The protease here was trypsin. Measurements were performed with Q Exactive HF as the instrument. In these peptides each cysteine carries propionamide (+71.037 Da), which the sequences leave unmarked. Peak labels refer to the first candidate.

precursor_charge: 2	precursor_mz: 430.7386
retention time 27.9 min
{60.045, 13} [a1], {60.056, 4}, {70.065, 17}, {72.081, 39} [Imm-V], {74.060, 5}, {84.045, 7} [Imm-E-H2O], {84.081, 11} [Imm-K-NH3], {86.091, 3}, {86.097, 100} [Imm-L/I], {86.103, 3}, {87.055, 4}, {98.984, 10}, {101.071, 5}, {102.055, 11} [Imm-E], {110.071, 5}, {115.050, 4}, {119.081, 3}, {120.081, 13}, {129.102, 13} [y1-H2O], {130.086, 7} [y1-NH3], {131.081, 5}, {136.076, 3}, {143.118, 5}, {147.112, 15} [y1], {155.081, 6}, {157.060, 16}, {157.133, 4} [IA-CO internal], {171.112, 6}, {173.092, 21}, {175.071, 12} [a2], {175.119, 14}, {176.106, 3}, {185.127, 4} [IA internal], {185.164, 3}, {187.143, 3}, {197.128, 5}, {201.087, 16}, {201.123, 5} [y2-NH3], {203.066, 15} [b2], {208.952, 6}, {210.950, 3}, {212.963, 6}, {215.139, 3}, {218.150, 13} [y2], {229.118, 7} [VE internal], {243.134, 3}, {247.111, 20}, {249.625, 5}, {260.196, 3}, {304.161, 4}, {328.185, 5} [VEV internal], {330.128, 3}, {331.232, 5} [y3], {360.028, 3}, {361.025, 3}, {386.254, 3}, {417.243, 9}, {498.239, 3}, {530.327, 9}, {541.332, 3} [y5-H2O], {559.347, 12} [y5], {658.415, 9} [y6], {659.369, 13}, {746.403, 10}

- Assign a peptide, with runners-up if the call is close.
  SDVEVIAK, confident